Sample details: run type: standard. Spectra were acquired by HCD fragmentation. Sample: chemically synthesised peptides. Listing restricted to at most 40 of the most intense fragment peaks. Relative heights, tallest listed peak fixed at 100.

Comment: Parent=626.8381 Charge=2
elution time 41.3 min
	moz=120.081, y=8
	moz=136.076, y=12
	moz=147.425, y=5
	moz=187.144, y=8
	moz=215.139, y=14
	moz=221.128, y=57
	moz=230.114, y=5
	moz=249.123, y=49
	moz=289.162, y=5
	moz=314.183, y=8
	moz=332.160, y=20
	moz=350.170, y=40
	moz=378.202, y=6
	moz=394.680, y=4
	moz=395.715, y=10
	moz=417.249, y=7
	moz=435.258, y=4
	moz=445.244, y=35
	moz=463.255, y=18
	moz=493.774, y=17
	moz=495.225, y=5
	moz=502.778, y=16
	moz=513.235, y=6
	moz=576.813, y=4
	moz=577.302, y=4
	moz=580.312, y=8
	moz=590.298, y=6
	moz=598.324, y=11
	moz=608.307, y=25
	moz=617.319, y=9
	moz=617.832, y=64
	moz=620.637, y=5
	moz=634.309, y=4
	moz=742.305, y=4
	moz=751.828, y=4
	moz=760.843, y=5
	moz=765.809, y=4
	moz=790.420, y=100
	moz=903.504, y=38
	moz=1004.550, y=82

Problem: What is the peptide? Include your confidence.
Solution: TFTLYPQLNR
Posterior probability: 0.99

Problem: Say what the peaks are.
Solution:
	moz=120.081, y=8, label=imm(F)
	moz=136.076, y=12, label=imm(Y)
	moz=147.425, y=5, label=?
	moz=187.144, y=8, label=int(TL-CO)
	moz=215.139, y=14, label=int(TL)
	moz=221.128, y=57, label=a2
	moz=230.114, y=5, label=?
	moz=249.123, y=49, label=b2
	moz=289.162, y=5, label=y2
	moz=314.183, y=8, label=y5 2+
	moz=332.160, y=20, label=b3-H2O
	moz=350.170, y=40, label=b3
	moz=378.202, y=6, label=int(TLY)
	moz=394.680, y=4, label=?
	moz=395.715, y=10, label=y6 2+
	moz=417.249, y=7, label=?
	moz=435.258, y=4, label=a4
	moz=445.244, y=35, label=b4-H2O
	moz=463.255, y=18, label=b4
	moz=493.774, y=17, label=y8-H2O 2+
	moz=495.225, y=5, label=?
	moz=502.778, y=16, label=y8 2+
	moz=513.235, y=6, label=?
	moz=576.813, y=4, label=?
	moz=577.302, y=4, label=?
	moz=580.312, y=8, label=?
	moz=590.298, y=6, label=?
	moz=598.324, y=11, label=?
	moz=608.307, y=25, label=b5-H2O
	moz=617.319, y=9, label=?
	moz=617.832, y=64, label=precursor-H2O 2+
	moz=620.637, y=5, label=?
	moz=634.309, y=4, label=?
	moz=742.305, y=4, label=?
	moz=751.828, y=4, label=?
	moz=760.843, y=5, label=?
	moz=765.809, y=4, label=?
	moz=790.420, y=100, label=y6
	moz=903.504, y=38, label=y7
	moz=1004.550, y=82, label=y8

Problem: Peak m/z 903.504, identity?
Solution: m/z 903.504 is identified as y7, representing the last 7 residues (LYPQLNR), charge 1+.

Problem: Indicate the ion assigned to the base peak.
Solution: The m/z 790.420 peak is y6, meaning the last 6 residues (YPQLNR), charge 1+.

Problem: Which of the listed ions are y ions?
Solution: y2, y5, y6, y7 and y8.

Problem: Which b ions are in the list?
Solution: b2, b3 and b4.